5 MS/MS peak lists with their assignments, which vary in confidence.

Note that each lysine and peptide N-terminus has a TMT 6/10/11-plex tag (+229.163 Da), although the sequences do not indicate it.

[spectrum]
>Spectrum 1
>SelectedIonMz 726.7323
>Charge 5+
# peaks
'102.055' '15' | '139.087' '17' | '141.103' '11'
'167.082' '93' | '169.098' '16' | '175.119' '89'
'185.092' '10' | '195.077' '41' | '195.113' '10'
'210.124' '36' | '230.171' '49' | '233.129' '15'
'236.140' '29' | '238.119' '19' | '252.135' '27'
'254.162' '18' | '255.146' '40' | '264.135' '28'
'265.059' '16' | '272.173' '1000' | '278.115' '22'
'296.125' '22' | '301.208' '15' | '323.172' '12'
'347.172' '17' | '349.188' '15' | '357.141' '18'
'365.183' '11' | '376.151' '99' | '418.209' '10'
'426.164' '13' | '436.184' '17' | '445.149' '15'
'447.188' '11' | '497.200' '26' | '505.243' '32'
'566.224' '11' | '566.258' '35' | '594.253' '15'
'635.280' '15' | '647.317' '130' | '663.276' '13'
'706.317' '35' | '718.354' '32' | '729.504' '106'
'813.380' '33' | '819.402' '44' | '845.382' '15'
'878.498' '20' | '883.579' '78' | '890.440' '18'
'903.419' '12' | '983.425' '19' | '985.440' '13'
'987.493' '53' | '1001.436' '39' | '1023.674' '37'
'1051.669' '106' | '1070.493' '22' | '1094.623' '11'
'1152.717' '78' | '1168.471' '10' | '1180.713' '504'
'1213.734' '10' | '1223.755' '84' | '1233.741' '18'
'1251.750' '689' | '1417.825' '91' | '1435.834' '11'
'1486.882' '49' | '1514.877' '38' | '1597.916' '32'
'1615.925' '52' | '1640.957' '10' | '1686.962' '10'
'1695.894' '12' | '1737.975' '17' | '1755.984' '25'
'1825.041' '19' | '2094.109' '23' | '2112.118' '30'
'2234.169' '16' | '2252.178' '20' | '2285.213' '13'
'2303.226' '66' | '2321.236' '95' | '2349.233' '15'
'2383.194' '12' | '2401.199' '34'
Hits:
#1 AAKPGPAEAPS(ph)PTAS(ph)PSGDAS(ph)PPATAPYDPR [tentative]
#2 AAKPGPAEAPSPT(ph)AS(ph)PSGDAS(ph)PPATAPYDPR [speculative]
#3 AAKPGPAEAPSPTAS(ph)PS(ph)GDAS(ph)PPATAPYDPR [speculative]
#4 AAKPGPAEAPS(ph)PTASPS(ph)GDAS(ph)PPATAPYDPR [speculative]
The site of the modification is ambiguous.
Interpreted peaks for the first candidate: 175.119 y1, 272.173 y2, 647.317 y5, 718.354 y6, 819.402 y7, 890.440 y8, 987.493 y9, 301.208 b1, 729.504 b3, 883.579 b5, 1051.669 b7, 1180.713 b8, 1251.750 b9, 254.162 y2-H2O, 255.146 y2-NH3, 1233.741 b9-H2O, 1417.825 b11-H3PO4, 1514.877 b12-H3PO4, 1615.925 b13-H3PO4, 1695.894 b13-H2O, 1686.962 b14-H3PO4, 1023.674 a7, 1152.717 a8, 1223.755 a9, 141.103 internal PA-CO, 167.082 internal PS-H2O, 169.098 internal PA, 185.092 internal PS, 195.113 internal PP, 252.135 internal PGP, 265.059 internal PS(ph), 323.172 internal PGPA, 357.141 internal PSGD, 376.151 internal PYD, 447.188 internal APYD, 102.055 imm(E), 230.171 intact tag

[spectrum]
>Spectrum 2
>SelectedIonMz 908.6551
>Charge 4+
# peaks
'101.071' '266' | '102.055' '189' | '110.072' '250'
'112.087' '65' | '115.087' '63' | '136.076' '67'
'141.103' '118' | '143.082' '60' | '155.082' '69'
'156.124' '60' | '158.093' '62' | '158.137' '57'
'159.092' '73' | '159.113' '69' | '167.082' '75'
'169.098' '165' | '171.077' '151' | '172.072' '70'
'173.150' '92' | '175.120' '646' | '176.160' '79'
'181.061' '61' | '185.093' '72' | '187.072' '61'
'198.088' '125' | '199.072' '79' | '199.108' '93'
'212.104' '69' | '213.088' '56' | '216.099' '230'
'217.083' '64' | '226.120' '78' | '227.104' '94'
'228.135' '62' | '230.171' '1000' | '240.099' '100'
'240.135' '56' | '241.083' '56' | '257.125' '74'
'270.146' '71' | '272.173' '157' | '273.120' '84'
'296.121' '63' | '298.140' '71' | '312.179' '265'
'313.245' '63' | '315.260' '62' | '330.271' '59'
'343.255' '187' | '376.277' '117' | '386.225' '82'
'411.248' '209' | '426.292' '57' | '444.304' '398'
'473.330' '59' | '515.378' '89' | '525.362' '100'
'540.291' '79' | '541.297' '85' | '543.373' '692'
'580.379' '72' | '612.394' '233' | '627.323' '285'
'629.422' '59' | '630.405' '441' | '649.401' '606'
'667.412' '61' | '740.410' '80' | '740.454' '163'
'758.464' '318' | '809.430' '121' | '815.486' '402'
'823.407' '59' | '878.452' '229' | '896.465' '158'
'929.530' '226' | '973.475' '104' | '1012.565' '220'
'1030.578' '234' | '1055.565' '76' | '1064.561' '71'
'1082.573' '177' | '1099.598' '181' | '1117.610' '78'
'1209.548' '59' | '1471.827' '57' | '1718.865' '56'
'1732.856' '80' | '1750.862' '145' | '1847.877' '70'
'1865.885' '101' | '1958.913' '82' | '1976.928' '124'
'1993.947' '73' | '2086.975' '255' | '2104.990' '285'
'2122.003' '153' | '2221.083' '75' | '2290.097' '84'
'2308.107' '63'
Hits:
#1 LTVSQGNTSVQQDKS(ph)DES(ph)DSS(ph)LSEVHR [fair]
#2 LTVSQGNTSVQQDKS(ph)DES(ph)DS(ph)SLSEVHR [speculative]
The site of the modification is ambiguous.
Interpreted peaks for the first candidate: 175.120 y1, 312.179 y2, 411.248 y3, 540.291 y4, 627.323 y5, 740.410 y6, 343.255 b1, 444.304 b2, 543.373 b3, 630.405 b4, 758.464 b5, 815.486 b6, 929.530 b7, 1030.578 b8, 1117.610 b9, 158.093 y1-NH3, 809.430 y7-H3PO4, 896.465 y8-H3PO4, 426.292 b2-H2O, 525.362 b3-H2O, 612.394 b4-H2O, 740.454 b5-H2O, 1012.565 b8-H2O, 1099.598 b9-H2O, 315.260 a1, 515.378 a3, 172.072 internal GN, 198.088 internal SQ-H2O, 199.072 internal SE-H2O, 216.099 internal SQ, 217.083 internal SE, 228.135 internal VQ, 257.125 internal QQ, 273.120 internal SQG, 101.071 imm(Q), 102.055 imm(E), 110.072 imm(H), 112.087 imm(R-NH3), 230.171 intact tag

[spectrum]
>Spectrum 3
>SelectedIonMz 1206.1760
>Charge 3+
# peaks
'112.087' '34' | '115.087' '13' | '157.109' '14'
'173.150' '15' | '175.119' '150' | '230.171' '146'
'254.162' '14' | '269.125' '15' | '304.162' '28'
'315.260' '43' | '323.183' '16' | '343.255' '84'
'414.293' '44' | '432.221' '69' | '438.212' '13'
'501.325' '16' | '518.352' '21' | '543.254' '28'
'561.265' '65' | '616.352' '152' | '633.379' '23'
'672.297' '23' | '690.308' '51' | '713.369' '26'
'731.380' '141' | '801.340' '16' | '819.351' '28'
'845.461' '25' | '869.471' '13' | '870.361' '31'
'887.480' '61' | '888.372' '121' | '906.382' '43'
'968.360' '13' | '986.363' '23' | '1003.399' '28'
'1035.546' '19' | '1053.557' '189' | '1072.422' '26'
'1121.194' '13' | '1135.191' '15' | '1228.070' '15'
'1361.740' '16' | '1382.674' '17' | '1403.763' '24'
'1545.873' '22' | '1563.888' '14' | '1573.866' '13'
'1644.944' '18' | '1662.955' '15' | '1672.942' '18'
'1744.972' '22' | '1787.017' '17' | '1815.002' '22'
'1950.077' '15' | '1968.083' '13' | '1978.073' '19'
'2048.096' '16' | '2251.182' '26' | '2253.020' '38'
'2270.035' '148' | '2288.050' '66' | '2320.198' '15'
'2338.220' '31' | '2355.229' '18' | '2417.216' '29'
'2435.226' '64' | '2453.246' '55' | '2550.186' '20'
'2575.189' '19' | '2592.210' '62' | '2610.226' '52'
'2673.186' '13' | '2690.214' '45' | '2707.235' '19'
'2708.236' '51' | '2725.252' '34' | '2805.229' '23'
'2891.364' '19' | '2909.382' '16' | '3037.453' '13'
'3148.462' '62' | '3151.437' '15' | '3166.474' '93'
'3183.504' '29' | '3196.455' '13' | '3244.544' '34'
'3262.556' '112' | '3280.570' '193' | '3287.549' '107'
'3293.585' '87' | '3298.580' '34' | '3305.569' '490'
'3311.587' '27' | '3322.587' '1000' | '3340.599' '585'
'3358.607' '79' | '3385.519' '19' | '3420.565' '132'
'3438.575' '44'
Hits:
#1 LASDDRPS(ph)PPRGLVAAYSGES(ph)DS(ph)EEEQER [speculative]
#2 LASDDRPS(ph)PPRGLVAAYS(ph)GESDS(ph)EEEQER [speculative]
#3 LASDDRPS(ph)PPRGLVAAY(ph)SGESDS(ph)EEEQER [speculative]
#4 LASDDRPS(ph)PPRGLVAAYS(ph)GES(ph)DSEEEQER [speculative]
The site of the modification is ambiguous.
Interpreted peaks for the first candidate: 175.119 y1, 304.162 y2, 432.221 y3, 561.265 y4, 690.308 y5, 819.351 y6, 343.255 b1, 414.293 b2, 501.325 b3, 616.352 b4, 731.380 b5, 887.480 b6, 157.109 y1-H2O, 543.254 y4-H2O, 672.297 y5-H2O, 801.340 y6-H2O, 888.372 y7-H3PO4, 1003.399 y8-H3PO4, 713.369 b5-H2O, 869.471 b6-H2O, 1053.557 b8-H3PO4, 1403.763 b11-H3PO4, 1573.866 b13-H3PO4, 1672.942 b14-H3PO4, 1815.002 b16-H3PO4, 1978.073 b17-H3PO4, 2251.182 b20-H3PO4, 315.260 a1, 112.087 imm(R-NH3), 230.171 intact tag

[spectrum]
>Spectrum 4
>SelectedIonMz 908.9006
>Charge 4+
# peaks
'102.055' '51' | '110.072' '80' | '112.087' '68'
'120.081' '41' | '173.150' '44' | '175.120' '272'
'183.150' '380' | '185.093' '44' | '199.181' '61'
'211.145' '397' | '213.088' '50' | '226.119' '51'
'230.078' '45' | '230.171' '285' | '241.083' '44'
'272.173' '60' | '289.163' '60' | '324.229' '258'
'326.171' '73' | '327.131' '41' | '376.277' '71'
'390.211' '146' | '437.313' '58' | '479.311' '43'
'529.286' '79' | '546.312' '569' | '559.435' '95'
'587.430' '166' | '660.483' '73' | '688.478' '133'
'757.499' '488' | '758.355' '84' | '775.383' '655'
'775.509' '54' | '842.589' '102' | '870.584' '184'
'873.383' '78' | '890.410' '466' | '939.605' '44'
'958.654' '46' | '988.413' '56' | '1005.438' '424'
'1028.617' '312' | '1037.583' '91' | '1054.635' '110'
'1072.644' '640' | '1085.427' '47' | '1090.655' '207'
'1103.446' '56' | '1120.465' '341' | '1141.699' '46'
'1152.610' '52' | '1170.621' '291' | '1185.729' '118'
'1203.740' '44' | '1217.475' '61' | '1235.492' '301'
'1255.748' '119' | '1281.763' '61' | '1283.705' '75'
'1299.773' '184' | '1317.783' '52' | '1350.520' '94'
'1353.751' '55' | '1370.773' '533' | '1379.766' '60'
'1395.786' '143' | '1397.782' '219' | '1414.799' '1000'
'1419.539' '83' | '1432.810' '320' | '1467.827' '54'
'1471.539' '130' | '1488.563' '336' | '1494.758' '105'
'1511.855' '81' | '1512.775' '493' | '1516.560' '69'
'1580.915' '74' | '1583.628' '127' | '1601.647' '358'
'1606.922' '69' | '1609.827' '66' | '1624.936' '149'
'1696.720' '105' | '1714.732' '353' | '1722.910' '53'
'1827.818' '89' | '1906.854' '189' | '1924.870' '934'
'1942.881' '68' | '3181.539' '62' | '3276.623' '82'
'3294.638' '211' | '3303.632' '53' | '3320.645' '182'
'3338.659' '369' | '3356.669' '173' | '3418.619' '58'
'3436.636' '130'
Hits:
#1 KTSLS(ph)DLNDPIILS(ph)S(ph)DDDDDNDRTNR [fair]
#2 KTS(ph)LSDLNDPIILS(ph)S(ph)DDDDDNDRTNR [speculative]
The site of the modification is ambiguous.
Interpreted peaks for the first candidate: 175.120 y1, 289.163 y2, 390.211 y3, 546.312 y4, 775.383 y6, 890.410 y7, 1005.438 y8, 1120.465 y9, 1235.492 y10, 1350.520 y11, 587.430 b1, 688.478 b2, 775.509 b3, 1170.621 b6, 1283.705 b7, 1512.775 b9, 1609.827 b10, 1722.910 b11, 529.286 y4-NH3, 758.355 y6-NH3, 873.383 y7-NH3, 988.413 y8-NH3, 1103.446 y9-NH3, 1217.475 y10-H2O, 1419.539 y12-H3PO4, 757.499 b3-H2O, 870.584 b4-H2O, 1037.583 b5-H2O, 479.311 b5-H3PO4²⁺, 1072.644 b6-H3PO4, 1152.610 b6-H2O, 1185.729 b7-H3PO4, 1299.773 b8-H3PO4, 1414.799 b9-H3PO4, 1494.758 b9-H2O, 1511.855 b10-H3PO4, 1624.936 b11-H3PO4, 559.435 a1, 660.483 a2, 183.150 internal PI-CO, 185.093 internal DP-CO, 211.145 internal PI, 213.088 internal DP, 230.078 internal ND, 324.229 internal PII, 326.171 internal DPI, 327.131 internal NDP, 437.313 internal PIIL, 112.087 imm(R-NH3), 230.171 intact tag

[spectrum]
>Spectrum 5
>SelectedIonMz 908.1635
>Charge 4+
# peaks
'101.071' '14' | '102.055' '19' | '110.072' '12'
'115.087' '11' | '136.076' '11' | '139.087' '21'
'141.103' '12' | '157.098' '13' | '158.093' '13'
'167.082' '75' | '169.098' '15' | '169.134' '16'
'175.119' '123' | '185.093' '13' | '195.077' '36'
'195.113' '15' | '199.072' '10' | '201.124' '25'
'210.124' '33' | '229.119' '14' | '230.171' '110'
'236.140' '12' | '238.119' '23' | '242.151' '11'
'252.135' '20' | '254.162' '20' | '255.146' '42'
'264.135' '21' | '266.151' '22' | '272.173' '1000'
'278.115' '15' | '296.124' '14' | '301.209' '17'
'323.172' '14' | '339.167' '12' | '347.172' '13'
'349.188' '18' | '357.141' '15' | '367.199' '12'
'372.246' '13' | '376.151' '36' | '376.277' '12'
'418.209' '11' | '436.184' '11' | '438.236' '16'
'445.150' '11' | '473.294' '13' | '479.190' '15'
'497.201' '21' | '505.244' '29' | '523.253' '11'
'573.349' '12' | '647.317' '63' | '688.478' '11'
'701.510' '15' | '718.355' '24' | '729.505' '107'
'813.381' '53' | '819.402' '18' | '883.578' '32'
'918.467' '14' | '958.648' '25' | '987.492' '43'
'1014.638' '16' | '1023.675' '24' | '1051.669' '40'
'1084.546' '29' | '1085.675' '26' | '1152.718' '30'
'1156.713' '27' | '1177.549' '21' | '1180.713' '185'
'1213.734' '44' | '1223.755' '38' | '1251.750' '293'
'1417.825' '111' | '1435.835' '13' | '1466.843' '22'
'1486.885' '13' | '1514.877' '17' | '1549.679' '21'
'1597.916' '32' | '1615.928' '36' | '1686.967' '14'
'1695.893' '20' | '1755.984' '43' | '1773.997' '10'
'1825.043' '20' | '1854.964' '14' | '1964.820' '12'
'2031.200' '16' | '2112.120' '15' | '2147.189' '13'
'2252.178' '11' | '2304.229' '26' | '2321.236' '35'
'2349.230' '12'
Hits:
#1 AAKPGPAEAPS(ph)PTASPS(ph)GDAS(ph)PPATAPYDPR [speculative]
#2 AAKPGPAEAPSPTAS(ph)PS(ph)GDAS(ph)PPATAPYDPR [speculative]
#3 AAKPGPAEAPS(ph)PTAS(ph)PSGDAS(ph)PPATAPYDPR [speculative]
#4 AAKPGPAEAPSPT(ph)ASPS(ph)GDAS(ph)PPATAPYDPR [speculative]
The site of the modification is ambiguous.
Interpreted peaks for the first candidate: 175.119 y1, 272.173 y2, 647.317 y5, 718.355 y6, 819.402 y7, 987.492 y9, 1084.546 y10, 301.209 b1, 372.246 b2, 729.505 b3, 883.578 b5, 1051.669 b7, 1180.713 b8, 1251.750 b9, 158.093 y1-NH3, 254.162 y2-H2O, 255.146 y2-NH3, 1417.825 b11-H3PO4, 1514.877 b12-H3PO4, 1615.928 b13-H3PO4, 1695.893 b13-H2O, 1686.967 b14-H3PO4, 1773.997 b15-H3PO4, 701.510 a3, 1023.675 a7, 1152.718 a8, 1223.755 a9, 141.103 internal PA-CO, 157.098 internal SP-CO, 167.082 internal SP-H2O, 169.098 internal PA, 185.093 internal SP, 195.113 internal PP, 252.135 internal PGP, 266.151 internal PPA, 323.172 internal PGPA, 367.199 internal PPAT, 376.151 internal PYD, 438.236 internal PPATA, 523.253 internal PGPAEA, 102.055 imm(E), 136.076 imm(Y), 230.171 intact tag

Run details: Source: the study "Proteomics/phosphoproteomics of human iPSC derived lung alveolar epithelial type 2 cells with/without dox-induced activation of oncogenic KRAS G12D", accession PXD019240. Derived from Homo sapiens. The digestion used trypsin. Instrument | Q Exactive HF-X. Fragment m/z values are singly charged equivalents where a charge could be assigned, and as recorded otherwise.